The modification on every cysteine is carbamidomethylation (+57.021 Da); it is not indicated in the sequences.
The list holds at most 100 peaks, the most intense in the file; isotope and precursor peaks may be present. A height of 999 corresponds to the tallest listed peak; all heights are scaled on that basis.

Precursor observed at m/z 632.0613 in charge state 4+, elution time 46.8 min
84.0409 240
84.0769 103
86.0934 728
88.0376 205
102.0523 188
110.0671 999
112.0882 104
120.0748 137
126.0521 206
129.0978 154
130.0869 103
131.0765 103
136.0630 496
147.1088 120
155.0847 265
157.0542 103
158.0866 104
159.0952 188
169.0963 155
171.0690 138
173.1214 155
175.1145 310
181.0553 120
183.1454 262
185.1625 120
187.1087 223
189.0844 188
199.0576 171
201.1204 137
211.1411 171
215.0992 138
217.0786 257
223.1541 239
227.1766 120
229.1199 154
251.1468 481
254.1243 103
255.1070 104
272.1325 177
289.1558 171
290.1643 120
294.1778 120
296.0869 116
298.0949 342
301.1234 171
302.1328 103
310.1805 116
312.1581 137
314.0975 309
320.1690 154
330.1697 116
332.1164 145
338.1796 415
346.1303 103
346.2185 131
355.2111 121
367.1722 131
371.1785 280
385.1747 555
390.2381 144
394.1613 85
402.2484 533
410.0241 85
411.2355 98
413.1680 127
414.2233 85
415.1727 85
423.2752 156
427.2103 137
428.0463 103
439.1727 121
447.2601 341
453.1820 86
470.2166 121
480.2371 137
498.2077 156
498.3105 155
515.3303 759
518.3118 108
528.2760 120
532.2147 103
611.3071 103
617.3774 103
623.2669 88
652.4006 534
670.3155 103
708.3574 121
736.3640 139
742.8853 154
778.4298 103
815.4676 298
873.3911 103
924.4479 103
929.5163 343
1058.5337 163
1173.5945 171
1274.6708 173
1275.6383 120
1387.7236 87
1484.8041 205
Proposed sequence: ESDVISLHCPLTDENYHLLNR
Reliability: firm
Close rivals: none close
Chemical formula: C108H169N31O37S
Theoretical neutral mass: 2524.2016 Da
Mass error: +5.7 ppm
Intensity explained: 35%
Backbone bonds with an ion: 14 of 20
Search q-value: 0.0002
Measured neutral mass: 2524.216 Da
Order taken from the database: E1-S2, V4-C9
Interpreted peaks: y1 (175.1145), y2 (289.1558), y3 (402.2484), y4 (515.3303), y5 (652.4006), y6 (815.4676), y7 (929.5163), y8 (1058.5337), y9 (1173.5945), y10 (1274.6708), y11 (1387.7236), y12 (1484.8041), y12(2+) (742.8853), b2 (217.0786), b3 (332.1164), y1-NH3 (158.0866), y2-NH3 (272.1325), y4-NH3 (498.3105), b3-H2O (314.0975), b4-H2O (413.1680), a1 (102.0523), a2 (189.0844), int(LTD-H2O) (312.1581), int(LTD) (330.1697), int(TDE) (346.1303), int(CPL) (371.1785), int(YHL) (414.2233), int(NYH) (415.1727), int(PLTDEN) (670.3155), D immonium (88.0376), R-NH3 immonium (112.0882)

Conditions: Enzymatic digestion was performed using trypsin.